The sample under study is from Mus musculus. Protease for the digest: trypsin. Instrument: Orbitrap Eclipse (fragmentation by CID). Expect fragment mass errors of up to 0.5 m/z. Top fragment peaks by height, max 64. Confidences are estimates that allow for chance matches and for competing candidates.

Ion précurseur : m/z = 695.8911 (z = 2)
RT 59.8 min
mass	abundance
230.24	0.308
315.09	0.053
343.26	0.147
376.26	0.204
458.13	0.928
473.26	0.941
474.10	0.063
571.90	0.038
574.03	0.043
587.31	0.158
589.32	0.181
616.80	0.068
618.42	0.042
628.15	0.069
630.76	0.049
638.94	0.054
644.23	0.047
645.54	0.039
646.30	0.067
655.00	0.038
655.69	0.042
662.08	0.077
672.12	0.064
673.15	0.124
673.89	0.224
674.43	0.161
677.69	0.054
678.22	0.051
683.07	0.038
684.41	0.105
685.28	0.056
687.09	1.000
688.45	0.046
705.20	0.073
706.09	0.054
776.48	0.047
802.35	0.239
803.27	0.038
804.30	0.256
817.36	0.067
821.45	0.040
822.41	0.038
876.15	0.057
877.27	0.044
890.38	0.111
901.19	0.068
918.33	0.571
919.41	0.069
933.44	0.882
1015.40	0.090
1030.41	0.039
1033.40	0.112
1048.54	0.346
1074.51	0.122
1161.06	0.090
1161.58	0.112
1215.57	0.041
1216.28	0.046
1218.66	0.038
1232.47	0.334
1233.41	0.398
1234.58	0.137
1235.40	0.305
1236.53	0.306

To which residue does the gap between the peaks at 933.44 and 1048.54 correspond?
The spacing comes out at 115.10. That corresponds to aspartate (D), residue mass 115.03.

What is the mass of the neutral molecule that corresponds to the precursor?
1389.768 Da, the result of (m/z minus 1.00728) times 2.

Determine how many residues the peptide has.
Residues: 8.

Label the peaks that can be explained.
a1+ at 315.09, b1+ at 343.26, y1+ at 376.26, b2+ at 458.13, y2+ at 473.26, y2+ 13C at 474.10, y3+ at 587.31, b3+ at 589.32, y4-NH3+ at 684.41, y4-NH3+ 13C at 685.28, parent-H2O++ at 687.09, y5+ at 802.35, y5+ 13C at 803.27, b5+ at 804.30, a6+ at 890.38, b6+ at 918.33, b6+ 13C at 919.41, y6+ at 933.44, b7+ at 1015.40, y7-H2O+ at 1030.41, y7+ at 1048.54

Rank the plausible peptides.
(+229.16)-LDMTNNPK(+229.16)
P(correct): 99%
Lower-ranked matches: -

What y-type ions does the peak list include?
y1, y2, y3, y5, y6 and y7.

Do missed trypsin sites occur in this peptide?
None.